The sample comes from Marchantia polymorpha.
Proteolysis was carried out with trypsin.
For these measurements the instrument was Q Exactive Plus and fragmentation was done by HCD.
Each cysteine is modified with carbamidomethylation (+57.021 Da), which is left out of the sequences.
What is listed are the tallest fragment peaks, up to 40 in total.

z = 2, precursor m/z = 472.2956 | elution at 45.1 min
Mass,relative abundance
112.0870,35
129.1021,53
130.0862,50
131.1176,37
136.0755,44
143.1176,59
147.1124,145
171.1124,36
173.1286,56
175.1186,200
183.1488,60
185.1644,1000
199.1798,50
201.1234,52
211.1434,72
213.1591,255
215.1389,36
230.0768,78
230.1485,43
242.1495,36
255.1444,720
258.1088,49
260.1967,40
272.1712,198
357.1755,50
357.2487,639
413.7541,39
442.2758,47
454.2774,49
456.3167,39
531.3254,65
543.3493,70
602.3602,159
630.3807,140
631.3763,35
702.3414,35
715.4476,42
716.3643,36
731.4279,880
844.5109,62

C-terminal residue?
Residue: lysine (K).

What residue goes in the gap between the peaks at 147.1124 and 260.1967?
It works out to 113.0843, which fits leucine or isoleucine (L/I) (residue mass 113.0841).

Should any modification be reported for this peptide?
None to report.

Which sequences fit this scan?
#1 VITSSVPIK (very high, 99%)

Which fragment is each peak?
129.10 [y1-H2O] | 130.09 [y1-NH3] | 147.11 [y1] | 183.15 [int(PI-CO)] | 185.16 [a2] | 211.14 [int(PI)] | 213.16 [b2] | 215.14 [int(IT)] | 260.20 [y2] | 357.25 [y3] | 413.75 [y8-H2O²⁺] | 456.32 [y4] | 543.35 [y5] | 630.38 [y6] | 731.43 [y7] | 844.51 [y8]

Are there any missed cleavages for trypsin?
No missed sites.

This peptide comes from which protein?
Uncharacterized protein (AXG93_3017s1400, A0A176WH10), residues 255 to 263 (other genes whose proteins hold it: 1).

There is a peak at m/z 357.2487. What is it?
That's y3 at m/z 357.2487, in other words the last 3 residues (PIK), charge 1+.

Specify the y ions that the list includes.
y1, y2, y3, y4, y5, y6, y7 and y8.